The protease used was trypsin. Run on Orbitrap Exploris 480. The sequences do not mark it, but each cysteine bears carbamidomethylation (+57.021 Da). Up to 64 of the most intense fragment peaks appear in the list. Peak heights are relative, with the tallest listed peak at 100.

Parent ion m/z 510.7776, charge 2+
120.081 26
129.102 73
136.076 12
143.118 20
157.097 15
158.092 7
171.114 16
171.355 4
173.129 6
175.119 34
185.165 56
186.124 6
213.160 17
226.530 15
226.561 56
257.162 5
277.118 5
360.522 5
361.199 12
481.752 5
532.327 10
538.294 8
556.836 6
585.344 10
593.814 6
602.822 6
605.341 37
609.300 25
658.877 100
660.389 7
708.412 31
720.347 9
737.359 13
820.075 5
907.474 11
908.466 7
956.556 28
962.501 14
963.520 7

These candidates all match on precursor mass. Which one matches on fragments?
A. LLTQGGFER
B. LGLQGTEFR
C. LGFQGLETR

Pick B, LGLQGTEFR.

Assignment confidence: confident
Interpreted peaks: y1 (175.119), Imm-F (120.081), y5 (609.300), a2 (143.118), b2 (171.114), y6 (737.359), y8 (907.474), y1-NH3 (158.092)